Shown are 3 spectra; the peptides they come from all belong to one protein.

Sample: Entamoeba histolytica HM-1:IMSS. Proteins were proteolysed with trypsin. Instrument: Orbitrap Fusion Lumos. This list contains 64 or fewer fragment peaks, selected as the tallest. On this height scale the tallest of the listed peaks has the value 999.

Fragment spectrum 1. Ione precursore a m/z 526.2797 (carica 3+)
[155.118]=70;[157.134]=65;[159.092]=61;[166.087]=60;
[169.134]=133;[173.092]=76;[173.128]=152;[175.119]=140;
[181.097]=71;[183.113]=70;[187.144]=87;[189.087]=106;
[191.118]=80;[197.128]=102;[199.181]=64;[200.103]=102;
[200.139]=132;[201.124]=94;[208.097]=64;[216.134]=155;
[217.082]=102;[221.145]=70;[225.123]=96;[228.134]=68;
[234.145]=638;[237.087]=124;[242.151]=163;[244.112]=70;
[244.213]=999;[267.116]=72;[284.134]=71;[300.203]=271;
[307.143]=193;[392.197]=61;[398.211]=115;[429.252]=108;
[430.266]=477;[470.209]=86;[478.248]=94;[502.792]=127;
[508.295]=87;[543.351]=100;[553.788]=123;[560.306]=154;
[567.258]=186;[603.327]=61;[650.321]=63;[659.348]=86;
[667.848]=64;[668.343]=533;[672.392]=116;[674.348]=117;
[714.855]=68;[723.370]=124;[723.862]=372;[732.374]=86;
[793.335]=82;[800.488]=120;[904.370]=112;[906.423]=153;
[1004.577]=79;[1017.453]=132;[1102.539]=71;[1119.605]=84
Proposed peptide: IQSEDGFKEIPVSK, 99%
Peak annotations:
[155.118]=70 (unassigned);[157.134]=65 (unassigned);[159.092]=61 (unassigned);[166.087]=60 (unassigned);
[169.134]=133 (int(PV-CO));[173.092]=76 (unassigned);[173.128]=152 (unassigned);[175.119]=140 (unassigned);
[181.097]=71 (unassigned);[183.113]=70 (unassigned);[187.144]=87 (unassigned);[189.087]=106 (int(SE-CO));
[191.118]=80 (unassigned);[197.128]=102 (int(PV));[199.181]=64 (unassigned);[200.103]=102 (unassigned);
[200.139]=132 (unassigned);[201.124]=94 (unassigned);[208.097]=64 (unassigned);[216.134]=155 (y2-H2O);
[217.082]=102 (int(SE));[221.145]=70 (unassigned);[225.123]=96 (b2-NH3);[228.134]=68 (unassigned);
[234.145]=638 (y2);[237.087]=124 (unassigned);[242.151]=163 (b2);[244.112]=70 (unassigned);
[244.213]=999 (unassigned);[267.116]=72 (unassigned);[284.134]=71 (unassigned);[300.203]=271 (unassigned);
[307.143]=193 (unassigned);[392.197]=61 (unassigned);[398.211]=115 (unassigned);[429.252]=108 (unassigned);
[430.266]=477 (y4);[470.209]=86 (unassigned);[478.248]=94 (unassigned);[502.792]=127 (y9^2);
[508.295]=87 (unassigned);[543.351]=100 (y5);[553.788]=123 (unassigned);[560.306]=154 (y10^2);
[567.258]=186 (unassigned);[603.327]=61 (unassigned);[650.321]=63 (unassigned);[659.348]=86 (unassigned);
[667.848]=64 (unassigned);[668.343]=533 (y12^2);[672.392]=116 (y6);[674.348]=117 (unassigned);
[714.855]=68 (unassigned);[723.370]=124 (y13-H2O^2);[723.862]=372 (y13-NH3^2);[732.374]=86 (y13^2);
[793.335]=82 (unassigned);[800.488]=120 (y7);[904.370]=112 (unassigned);[906.423]=153 (unassigned);
[1004.577]=79 (y9);[1017.453]=132 (b9-NH3);[1102.539]=71 (unassigned);[1119.605]=84 (y10)

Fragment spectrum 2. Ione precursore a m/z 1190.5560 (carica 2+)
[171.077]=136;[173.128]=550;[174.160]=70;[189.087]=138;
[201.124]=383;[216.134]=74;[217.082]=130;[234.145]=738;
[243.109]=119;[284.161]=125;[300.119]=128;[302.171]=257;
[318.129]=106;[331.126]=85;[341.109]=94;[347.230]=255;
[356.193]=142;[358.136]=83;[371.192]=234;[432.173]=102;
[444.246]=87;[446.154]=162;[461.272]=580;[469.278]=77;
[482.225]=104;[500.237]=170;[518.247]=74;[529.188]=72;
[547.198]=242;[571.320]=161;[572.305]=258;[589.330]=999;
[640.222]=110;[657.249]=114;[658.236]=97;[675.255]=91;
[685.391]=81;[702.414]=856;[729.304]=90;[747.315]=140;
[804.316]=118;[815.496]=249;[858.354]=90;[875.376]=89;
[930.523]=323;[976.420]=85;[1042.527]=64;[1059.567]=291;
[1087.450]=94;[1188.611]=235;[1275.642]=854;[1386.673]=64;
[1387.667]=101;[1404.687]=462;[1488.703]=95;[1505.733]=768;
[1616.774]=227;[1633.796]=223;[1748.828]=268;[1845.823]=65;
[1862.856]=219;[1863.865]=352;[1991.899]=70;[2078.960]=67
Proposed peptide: SITSENDQTESEEDIIQNISK, 99%
Peak annotations:
[171.077]=136 (int(TS-H2O));[173.128]=550 (a2);[174.160]=70 (unassigned);[189.087]=138 (int(TS));
[201.124]=383 (b2);[216.134]=74 (y2-H2O);[217.082]=130 (int(SE));[234.145]=738 (y2);
[243.109]=119 (int(QN));[284.161]=125 (b3-H2O);[300.119]=128 (int(TSE-H2O));[302.171]=257 (b3);
[318.129]=106 (int(TSE));[331.126]=85 (int(SEN));[341.109]=94 (unassigned);[347.230]=255 (y3);
[356.193]=142 (int(IQN));[358.136]=83 (int(NDQ));[371.192]=234 (b4-H2O);[432.173]=102 (int(TSEN));
[444.246]=87 (y4-NH3);[446.154]=162 (int(SEND));[461.272]=580 (y4);[469.278]=77 (int(IIQN));
[482.225]=104 (unassigned);[500.237]=170 (b5-H2O);[518.247]=74 (b5);[529.188]=72 (unassigned);
[547.198]=242 (unassigned);[571.320]=161 (y5-H2O);[572.305]=258 (y5-NH3);[589.330]=999 (y5);
[640.222]=110 (unassigned);[657.249]=114 (unassigned);[658.236]=97 (unassigned);[675.255]=91 (unassigned);
[685.391]=81 (y6-NH3);[702.414]=856 (y6);[729.304]=90 (b7-H2O);[747.315]=140 (b7);
[804.316]=118 (unassigned);[815.496]=249 (y7);[858.354]=90 (b8-NH3);[875.376]=89 (b8);
[930.523]=323 (y8);[976.420]=85 (b9);[1042.527]=64 (unassigned);[1059.567]=291 (y9);
[1087.450]=94 (b10-H2O);[1188.611]=235 (y10);[1275.642]=854 (y11);[1386.673]=64 (y12-H2O);
[1387.667]=101 (y12-NH3);[1404.687]=462 (y12);[1488.703]=95 (y13-NH3);[1505.733]=768 (y13);
[1616.774]=227 (y14-NH3);[1633.796]=223 (y14);[1748.828]=268 (y15);[1845.823]=65 (y16-NH3);
[1862.856]=219 (y16);[1863.865]=352 (y16 iso1);[1991.899]=70 (y17);[2078.960]=67 (unassigned)

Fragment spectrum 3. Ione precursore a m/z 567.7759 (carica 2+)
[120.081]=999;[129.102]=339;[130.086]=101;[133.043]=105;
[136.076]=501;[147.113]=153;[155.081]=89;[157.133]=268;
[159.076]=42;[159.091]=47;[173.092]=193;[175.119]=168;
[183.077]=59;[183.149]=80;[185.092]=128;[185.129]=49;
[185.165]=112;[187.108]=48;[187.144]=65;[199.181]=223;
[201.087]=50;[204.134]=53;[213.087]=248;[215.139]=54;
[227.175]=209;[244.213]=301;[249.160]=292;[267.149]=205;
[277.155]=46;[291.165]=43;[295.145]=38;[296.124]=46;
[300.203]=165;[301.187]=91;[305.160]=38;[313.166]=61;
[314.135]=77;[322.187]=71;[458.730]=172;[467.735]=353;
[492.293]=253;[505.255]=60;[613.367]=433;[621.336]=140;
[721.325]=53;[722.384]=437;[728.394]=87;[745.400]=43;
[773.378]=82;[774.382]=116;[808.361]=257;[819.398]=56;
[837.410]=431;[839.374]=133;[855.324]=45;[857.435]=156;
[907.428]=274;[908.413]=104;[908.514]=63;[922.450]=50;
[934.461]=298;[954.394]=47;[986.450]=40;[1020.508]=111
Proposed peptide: EAPDTEGIFR, 99%
Peak annotations:
[120.081]=999 (immonium F);[129.102]=339 (unassigned);[130.086]=101 (unassigned);[133.043]=105 (unassigned);
[136.076]=501 (unassigned);[147.113]=153 (unassigned);[155.081]=89 (unassigned);[157.133]=268 (unassigned);
[159.076]=42 (unassigned);[159.091]=47 (unassigned);[173.092]=193 (a2);[175.119]=168 (y1);
[183.077]=59 (b2-H2O);[183.149]=80 (unassigned);[185.092]=128 (unassigned);[185.129]=49 (unassigned);
[185.165]=112 (unassigned);[187.108]=48 (unassigned);[187.144]=65 (unassigned);[199.181]=223 (unassigned);
[201.087]=50 (b2);[204.134]=53 (unassigned);[213.087]=248 (unassigned);[215.139]=54 (unassigned);
[227.175]=209 (unassigned);[244.213]=301 (unassigned);[249.160]=292 (unassigned);[267.149]=205 (unassigned);
[277.155]=46 (unassigned);[291.165]=43 (unassigned);[295.145]=38 (unassigned);[296.124]=46 (int(PDT-H2O));
[300.203]=165 (unassigned);[301.187]=91 (unassigned);[305.160]=38 (y2-NH3);[313.166]=61 (unassigned);
[314.135]=77 (int(PDT));[322.187]=71 (y2);[458.730]=172 (y8-H2O^2);[467.735]=353 (y8^2);
[492.293]=253 (y4);[505.255]=60 (unassigned);[613.367]=433 (unassigned);[621.336]=140 (y5);
[721.325]=53 (unassigned);[722.384]=437 (y6);[728.394]=87 (unassigned);[745.400]=43 (unassigned);
[773.378]=82 (unassigned);[774.382]=116 (unassigned);[808.361]=257 (unassigned);[819.398]=56 (y7-H2O);
[837.410]=431 (y7);[839.374]=133 (unassigned);[855.324]=45 (unassigned);[857.435]=156 (unassigned);
[907.428]=274 (unassigned);[908.413]=104 (unassigned);[908.514]=63 (unassigned);[922.450]=50 (unassigned);
[934.461]=298 (y8);[954.394]=47 (unassigned);[986.450]=40 (unassigned);[1020.508]=111 (unassigned)

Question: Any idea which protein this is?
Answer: RhoGAP domain containing protein (EHI_182930, C4LV70).

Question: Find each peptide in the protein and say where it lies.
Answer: SITSENDQTESEEDIIQNISK (63-83), EAPDTEGIFR (644-653), IQSEDGFKEIPVSK (818-831).

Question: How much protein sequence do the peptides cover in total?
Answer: 5% (45 of 934 residues).